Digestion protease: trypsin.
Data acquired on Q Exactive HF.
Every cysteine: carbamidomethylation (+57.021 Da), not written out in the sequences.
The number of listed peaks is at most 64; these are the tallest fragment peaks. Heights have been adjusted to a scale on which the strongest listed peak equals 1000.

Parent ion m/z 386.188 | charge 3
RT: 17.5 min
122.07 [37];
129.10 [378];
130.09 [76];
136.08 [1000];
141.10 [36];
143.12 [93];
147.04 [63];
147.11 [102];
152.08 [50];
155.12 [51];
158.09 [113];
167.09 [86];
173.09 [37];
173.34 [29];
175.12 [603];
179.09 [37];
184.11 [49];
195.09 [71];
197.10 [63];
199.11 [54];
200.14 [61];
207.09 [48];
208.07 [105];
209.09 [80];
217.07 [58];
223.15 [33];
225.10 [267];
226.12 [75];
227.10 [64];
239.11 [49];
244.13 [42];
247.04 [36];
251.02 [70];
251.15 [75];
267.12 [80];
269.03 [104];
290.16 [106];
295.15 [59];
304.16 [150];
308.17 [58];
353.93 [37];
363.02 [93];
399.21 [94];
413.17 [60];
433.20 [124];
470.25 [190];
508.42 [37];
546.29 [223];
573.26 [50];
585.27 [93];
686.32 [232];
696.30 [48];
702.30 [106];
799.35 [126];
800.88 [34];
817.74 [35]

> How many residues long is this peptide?
Peptide length = 10 residues.

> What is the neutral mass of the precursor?
(m/z − 1.00728) × 3 = 1155.542 Da.

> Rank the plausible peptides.
* YGLHTDASHR 99%

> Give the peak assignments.
y(1): 175.12
y(3): 399.21
y(4): 470.25
y(5): 585.27
y(6): 686.32
y(1)-NH3: 158.09
y(2)-NH3: 295.15
int. GLH: 308.17
immonium Y: 136.08